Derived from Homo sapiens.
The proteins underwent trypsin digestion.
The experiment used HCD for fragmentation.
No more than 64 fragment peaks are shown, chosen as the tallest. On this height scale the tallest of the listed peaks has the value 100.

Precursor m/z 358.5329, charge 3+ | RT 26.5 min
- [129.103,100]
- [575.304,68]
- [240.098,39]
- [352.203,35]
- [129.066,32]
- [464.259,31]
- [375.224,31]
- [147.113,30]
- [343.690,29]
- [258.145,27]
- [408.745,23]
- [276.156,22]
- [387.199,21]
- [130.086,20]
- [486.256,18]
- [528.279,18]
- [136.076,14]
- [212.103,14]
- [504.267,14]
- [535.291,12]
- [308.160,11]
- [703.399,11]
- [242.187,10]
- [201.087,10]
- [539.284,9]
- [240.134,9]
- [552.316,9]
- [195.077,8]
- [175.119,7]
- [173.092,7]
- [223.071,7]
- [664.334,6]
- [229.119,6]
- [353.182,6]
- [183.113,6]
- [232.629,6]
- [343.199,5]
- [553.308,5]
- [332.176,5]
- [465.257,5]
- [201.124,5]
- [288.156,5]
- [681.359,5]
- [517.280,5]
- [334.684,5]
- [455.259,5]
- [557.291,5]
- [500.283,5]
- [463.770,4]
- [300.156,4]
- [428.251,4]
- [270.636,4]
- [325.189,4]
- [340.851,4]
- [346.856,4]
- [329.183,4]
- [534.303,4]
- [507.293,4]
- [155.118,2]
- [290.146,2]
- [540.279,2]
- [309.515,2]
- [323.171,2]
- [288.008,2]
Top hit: EQLKAEVEK
Probability correct: 99%
Calculated mass: 1072.5764 Da | Explained intensity: 70% | Bonds covered: 7 of 8 | Protein: Meiotic nuclear division protein 1 homolog (MND1, Q9BWT6) | Location: 135-143 | Protein's organism: Homo sapiens | Measured neutral mass: 1072.577 Da
Annotated peaks: {"129.103": "y1-H2O", "130.086": "y1-NH3", "147.113": "y1", "173.092": "int AE-CO", "201.087": "int AE", "201.124": "int EV-CO", "229.119": "int EV", "240.098": "b2-H2O", "242.187": "int LK", "258.145": "y2-H2O", "276.156": "y2", "288.156": "y5(2+)", "300.156": "int AEV", "329.183": "int KAE", "343.199": "a3", "343.690": "y6-NH3(2+)", "352.203": "y6(2+)", "353.182": "b3-H2O", "375.224": "y3", "408.745": "y7(2+)", "428.251": "int KAEV", "463.770": "y8-H2O(2+)", "464.259": "y8-NH3(2+)", "486.256": "y4-H2O", "504.267": "y4", "552.316": "b5-H2O", "557.291": "y5-H2O", "575.304": "y5", "681.359": "b6-H2O", "703.399": "y6"}